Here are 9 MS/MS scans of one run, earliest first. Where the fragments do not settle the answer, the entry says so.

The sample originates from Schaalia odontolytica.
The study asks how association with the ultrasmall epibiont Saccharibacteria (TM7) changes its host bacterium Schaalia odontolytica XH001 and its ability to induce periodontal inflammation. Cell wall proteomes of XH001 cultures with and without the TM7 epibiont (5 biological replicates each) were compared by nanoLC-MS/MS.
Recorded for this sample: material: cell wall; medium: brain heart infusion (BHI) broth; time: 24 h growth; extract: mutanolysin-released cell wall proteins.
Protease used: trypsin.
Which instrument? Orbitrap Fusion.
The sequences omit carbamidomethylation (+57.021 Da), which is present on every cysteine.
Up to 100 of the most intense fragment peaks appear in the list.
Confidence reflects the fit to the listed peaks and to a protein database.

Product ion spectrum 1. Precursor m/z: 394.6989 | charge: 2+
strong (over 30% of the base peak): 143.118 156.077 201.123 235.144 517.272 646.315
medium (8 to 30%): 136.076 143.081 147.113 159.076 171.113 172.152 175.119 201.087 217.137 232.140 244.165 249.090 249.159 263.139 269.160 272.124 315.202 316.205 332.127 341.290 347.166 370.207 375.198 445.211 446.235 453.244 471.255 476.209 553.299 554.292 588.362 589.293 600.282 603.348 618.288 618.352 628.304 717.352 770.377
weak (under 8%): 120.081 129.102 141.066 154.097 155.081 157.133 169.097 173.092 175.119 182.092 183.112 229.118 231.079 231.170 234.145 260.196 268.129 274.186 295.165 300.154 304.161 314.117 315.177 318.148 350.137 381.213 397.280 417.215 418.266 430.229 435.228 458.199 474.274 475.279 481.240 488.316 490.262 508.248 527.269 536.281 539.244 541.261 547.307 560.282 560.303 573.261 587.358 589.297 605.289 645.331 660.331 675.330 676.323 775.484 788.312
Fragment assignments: 646.32 y6, 517.27 y5, 446.24 y4, 272.12 b3, 628.30 y6-H2O, 175.12 y1, 375.20 y3, 143.08 b2, 717.35 y7, 304.16 y2
Call: AAEAAAER (98%)
Molecular formula: C31H53N11O13; Monoisotopic mass: 787.3824 Da; Cleavages seen: 7 of 7

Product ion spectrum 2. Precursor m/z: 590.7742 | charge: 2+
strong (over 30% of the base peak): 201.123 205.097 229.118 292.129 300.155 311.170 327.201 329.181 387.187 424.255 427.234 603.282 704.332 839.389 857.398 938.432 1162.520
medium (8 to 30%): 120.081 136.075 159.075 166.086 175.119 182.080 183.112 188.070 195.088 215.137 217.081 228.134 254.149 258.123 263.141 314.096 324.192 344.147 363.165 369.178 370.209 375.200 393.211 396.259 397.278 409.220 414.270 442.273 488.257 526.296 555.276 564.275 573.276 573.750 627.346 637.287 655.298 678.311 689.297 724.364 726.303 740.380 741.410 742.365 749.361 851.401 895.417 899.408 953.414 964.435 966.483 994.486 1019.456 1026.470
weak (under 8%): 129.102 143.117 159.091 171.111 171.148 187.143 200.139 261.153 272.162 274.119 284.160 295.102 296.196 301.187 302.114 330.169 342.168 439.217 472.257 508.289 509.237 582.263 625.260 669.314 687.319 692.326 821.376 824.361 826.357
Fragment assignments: 704.33 y6, 938.43 y8, 603.28 y5, 851.40 y7, 120.08 immonium F, 488.26 y4, 175.12 y1, 582.26 p-NH3²⁺
Call: QNSFTDNAQR (80%)

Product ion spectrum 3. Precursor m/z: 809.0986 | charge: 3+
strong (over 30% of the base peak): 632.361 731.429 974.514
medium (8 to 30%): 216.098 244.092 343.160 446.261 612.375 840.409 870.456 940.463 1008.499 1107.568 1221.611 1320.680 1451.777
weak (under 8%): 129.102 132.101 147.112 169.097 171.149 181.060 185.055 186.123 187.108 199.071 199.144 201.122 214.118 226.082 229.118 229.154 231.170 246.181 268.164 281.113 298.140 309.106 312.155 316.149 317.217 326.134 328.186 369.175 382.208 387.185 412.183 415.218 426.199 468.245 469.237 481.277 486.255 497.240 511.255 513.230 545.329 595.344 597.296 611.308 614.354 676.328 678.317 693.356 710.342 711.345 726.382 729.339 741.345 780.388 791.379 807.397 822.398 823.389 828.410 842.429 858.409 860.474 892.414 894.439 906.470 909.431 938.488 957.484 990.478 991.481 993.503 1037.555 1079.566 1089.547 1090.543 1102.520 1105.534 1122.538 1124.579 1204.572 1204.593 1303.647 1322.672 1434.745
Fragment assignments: none made
Call: no reliable match

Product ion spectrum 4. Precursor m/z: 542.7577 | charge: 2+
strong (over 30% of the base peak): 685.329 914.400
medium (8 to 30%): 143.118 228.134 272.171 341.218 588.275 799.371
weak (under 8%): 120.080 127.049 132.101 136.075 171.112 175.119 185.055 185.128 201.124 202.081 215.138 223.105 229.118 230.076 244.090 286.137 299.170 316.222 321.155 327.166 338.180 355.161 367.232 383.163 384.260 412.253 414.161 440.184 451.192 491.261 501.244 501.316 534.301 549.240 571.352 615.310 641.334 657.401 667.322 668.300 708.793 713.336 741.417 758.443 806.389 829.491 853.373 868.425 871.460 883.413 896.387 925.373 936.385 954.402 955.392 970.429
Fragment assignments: 685.33 y5, 914.40 y7, 799.37 y6, 143.12 a2, 588.28 y4, 171.11 b2, 338.18 y2, 501.24 y3, 175.12 y1, 668.30 y5-NH3, 286.14 b3, 896.39 y7-H2O, 230.08 internal DN, 667.32 y5-H2O, 136.08 immonium Y, 201.12 internal ID-CO, 321.16 y2-NH3, 414.16 internal DNPS, 229.12 internal ID, 202.08 internal DN-CO
Call: GIDNPSYYR (99%)
Molecular formula: C48H69N13O16; Monoisotopic mass: 1083.4985 Da; Cleavages seen: 7 of 8

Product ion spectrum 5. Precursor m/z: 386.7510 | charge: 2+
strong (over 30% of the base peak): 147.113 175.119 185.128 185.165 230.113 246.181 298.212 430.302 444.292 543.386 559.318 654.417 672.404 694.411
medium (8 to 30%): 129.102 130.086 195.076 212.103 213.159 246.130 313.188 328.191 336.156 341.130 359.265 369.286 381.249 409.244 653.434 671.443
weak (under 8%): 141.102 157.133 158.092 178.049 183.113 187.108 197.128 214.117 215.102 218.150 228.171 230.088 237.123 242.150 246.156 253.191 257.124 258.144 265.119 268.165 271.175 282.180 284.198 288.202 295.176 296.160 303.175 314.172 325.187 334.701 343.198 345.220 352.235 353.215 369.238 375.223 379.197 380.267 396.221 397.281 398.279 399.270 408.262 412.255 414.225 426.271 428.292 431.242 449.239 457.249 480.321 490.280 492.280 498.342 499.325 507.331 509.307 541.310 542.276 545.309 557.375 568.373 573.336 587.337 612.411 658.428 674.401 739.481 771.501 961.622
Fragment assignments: 543.39 y5, 298.21 internal LAL, 654.42 y6-NH3, 246.18 y2, 147.11 y1, 430.30 y4, 230.11 b2, 129.10 y1-H2O, 359.27 y3, 130.09 y1-NH3, 671.44 y6, 313.19 internal QLA, 212.10 b2-H2O, 397.28 internal LALV, 284.20 internal ALV, 343.20 b3, 228.17 y2-H2O, 396.22 b4-H2O, 426.27 internal QLAL, 509.31 b5-H2O, 325.19 b3-H2O
Call: TQLALVK (98%)
Molecular formula: C35H65N9O10; Monoisotopic mass: 771.4854 Da; Cleavages seen: 6 of 6

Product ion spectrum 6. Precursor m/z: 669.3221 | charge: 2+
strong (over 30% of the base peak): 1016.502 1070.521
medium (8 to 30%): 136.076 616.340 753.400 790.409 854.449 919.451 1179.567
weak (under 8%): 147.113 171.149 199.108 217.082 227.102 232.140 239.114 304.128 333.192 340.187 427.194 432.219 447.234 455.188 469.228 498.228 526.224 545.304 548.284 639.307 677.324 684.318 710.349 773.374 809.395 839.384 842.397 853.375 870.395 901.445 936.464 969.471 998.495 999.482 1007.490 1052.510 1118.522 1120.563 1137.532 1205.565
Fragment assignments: 1016.50 y8, 136.08 immonium Y, 790.41 y6, 919.45 y7, 1179.57 y9, 677.32 y5, 548.28 y4, 998.50 y8-H2O, 227.10 internal PE, 999.48 y8-NH3, 304.13 b3-H2O, 684.32 internal PELETN, 199.11 internal PE-CO, 447.23 y3, 340.19 internal PEL, 469.23 internal PELE, 333.19 y2, 901.45 y7-H2O, 147.11 y1
Call: ASYPELETNWK (99%)
Molecular formula: C61H88N14O20; Monoisotopic mass: 1336.6299 Da; Cleavages seen: 9 of 10

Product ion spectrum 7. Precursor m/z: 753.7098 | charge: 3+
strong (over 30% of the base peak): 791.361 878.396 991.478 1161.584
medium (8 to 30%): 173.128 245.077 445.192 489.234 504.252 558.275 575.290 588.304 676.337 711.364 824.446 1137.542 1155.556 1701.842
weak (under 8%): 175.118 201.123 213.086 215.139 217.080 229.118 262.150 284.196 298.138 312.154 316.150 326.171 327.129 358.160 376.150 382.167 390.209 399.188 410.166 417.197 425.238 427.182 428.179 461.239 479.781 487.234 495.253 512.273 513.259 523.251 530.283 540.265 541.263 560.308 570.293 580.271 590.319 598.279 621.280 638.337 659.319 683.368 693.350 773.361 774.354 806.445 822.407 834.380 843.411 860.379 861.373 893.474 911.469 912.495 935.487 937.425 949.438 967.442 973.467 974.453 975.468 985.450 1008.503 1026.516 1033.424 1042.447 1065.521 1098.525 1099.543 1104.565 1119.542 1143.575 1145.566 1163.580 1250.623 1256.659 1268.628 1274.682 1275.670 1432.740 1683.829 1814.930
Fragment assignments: 878.40 y8, 991.48 y9, 1161.58 y11, 791.36 y7, 676.34 y6, 1701.84 y17, 445.19 b4, 504.25 y4, 575.29 y5, 1155.56 b12, 173.13 a2, 558.28 b5, 1137.54 b12-H2O, 245.08 internal DE, 316.15 b3, 201.12 b2, 1683.83 y17-H2O, 861.37 y8-NH3, 1104.57 y10, 1268.63 b13, 427.18 b4-H2O, 358.16 internal LDE, 985.45 b10, 530.28 a5, 860.38 y8-H2O, 541.26 internal PDGGTI, 326.17 internal LPD, 540.27 b5-H2O, 973.47 y9-H2O, 1250.62 b13-H2O, 967.44 b10-H2O, 428.18 internal PDGGT, 1814.93 y18, 1143.58 y11-H2O, 974.45 y9-NH3, 262.15 y2, 213.09 internal PD, 417.20 a4, 175.12 y1, 298.14 b3-H2O, 327.13 internal PDGG, 390.21 y3, 1432.74 y14, 229.12 internal LD, 1098.53 b11, 284.20 internal IGI, 215.14 internal TI, 1256.66 y12-H2O, 217.08 internal DT
Call: SLDELPDGGTIGIISDTANQSR (99%)
Molecular formula: C93H155N27O38; Monoisotopic mass: 2258.1026 Da; Cleavages seen: 17 of 21

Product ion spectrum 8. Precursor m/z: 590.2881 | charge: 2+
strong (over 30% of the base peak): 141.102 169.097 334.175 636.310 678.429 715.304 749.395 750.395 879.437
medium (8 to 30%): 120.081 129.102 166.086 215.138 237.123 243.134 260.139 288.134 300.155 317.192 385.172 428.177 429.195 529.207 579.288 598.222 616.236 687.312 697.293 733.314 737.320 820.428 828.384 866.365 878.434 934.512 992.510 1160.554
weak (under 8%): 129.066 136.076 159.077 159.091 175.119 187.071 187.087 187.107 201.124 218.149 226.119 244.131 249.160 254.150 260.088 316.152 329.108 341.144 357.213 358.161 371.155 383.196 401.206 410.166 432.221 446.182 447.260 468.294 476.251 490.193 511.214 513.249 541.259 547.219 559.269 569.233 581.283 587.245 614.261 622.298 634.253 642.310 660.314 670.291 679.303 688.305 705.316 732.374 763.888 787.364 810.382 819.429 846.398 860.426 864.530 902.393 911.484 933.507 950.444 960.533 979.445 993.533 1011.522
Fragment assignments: 334.18 y3, 715.30 b7-H2O, 828.38 b8-H2O, 166.09 y1, 237.12 y2, 288.13 b2, 120.08 immonium F, 733.31 b7, 260.14 a2, 616.24 b6-H2O, 529.21 b5-H2O, 226.12 internal GSV-H2O, 159.09 immonium W, 846.40 b8, 490.19 b4, 244.13 internal GSV, 447.26 y4, 581.28 p-H2O²⁺, 357.21 internal GSVI, 547.22 b5, 260.09 internal SDG, 705.32 a7
Call: TWSDGSVIPAF (99%)
Molecular formula: C55H78N12O17; Monoisotopic mass: 1178.5608 Da; Cleavages seen: 7 of 10

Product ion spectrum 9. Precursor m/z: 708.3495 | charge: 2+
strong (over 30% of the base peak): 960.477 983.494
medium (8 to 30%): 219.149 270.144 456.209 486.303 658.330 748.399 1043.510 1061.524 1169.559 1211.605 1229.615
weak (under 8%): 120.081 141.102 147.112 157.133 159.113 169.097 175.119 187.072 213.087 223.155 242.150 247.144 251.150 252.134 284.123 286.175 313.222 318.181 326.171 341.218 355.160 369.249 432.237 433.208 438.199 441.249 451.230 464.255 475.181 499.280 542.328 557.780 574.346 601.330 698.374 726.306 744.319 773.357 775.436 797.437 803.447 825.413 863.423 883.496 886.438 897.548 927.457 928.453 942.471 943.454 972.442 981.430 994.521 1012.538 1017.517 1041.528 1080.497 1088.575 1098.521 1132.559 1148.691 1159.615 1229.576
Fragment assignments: 960.48 y8, 486.30 y4, 1061.52 y9, 1211.61 y11-H2O, 270.14 internal PAT, 748.40 y6, 1043.51 y9-H2O, 1229.62 y11, 456.21 b5, 169.10 internal PA, 1132.56 y10, 863.42 y7, 120.08 immonium F, 438.20 b5-H2O, 252.13 internal PAT-H2O, 284.12 b3, 355.16 b4, 326.17 internal DPL, 601.33 y5, 141.10 internal PA-CO, 475.18 internal PDFD, 175.12 y1, 942.47 y8-H2O, 213.09 internal DP, 557.78 y10-H2O²⁺, 943.45 y8-NH3, 187.07 b2
Call: ADPATPDFDPLTR (90%)
Molecular formula: C62H94N16O22; Monoisotopic mass: 1414.6729 Da; Cleavages seen: 9 of 12